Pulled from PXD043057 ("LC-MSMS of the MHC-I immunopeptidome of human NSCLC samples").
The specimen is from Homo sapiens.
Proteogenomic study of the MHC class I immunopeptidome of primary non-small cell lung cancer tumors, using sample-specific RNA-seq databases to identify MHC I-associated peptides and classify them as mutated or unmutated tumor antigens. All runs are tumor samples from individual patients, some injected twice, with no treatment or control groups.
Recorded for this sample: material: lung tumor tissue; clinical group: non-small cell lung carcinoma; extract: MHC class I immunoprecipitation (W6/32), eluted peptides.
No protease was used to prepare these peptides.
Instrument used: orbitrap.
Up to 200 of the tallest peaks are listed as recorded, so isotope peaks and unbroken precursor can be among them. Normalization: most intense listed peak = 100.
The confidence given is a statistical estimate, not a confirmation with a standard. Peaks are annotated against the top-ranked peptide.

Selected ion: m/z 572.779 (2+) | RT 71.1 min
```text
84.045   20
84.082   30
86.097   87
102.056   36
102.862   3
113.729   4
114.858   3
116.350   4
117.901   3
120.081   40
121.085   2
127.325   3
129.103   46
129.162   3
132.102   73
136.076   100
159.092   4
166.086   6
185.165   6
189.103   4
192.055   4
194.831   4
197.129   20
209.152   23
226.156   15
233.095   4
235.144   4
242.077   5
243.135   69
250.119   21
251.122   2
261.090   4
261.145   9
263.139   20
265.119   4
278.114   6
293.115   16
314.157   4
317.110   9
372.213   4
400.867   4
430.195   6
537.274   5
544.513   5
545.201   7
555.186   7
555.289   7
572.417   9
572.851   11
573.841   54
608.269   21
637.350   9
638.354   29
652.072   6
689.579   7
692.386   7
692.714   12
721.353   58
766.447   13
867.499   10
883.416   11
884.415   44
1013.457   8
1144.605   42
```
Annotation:
132.102  y1 +L
261.145  y2 +E
608.269  b5
721.353  b6 +L
884.415  b7 +Y
1013.457  b8 +E
243.135  y2-H2O
265.119  int(YE-CO)
293.115  int(YE)
317.110  int(SND)
430.195  int(SNDL)
84.045  immonium E-H2O
84.082  immonium K-NH3
86.097  immonium L/I
102.056  immonium E
136.076  immonium Y
Proposed peptide: KYSNDLYEL
Posterior probability: 90%
Competing matches: KVSYQDYEI (prob. 10%)
More than one peptide fits the precursor and some of the fragments.
Calculated monoisotopic mass: 1143.5448 Da | Bond coverage: 4 of 8 | Protein: Host cell factor 1 (HCFC1, P51610) | Taxon: Homo sapiens | Neutral mass: 1143.543 Da | Stretches of unproven order: K1-D5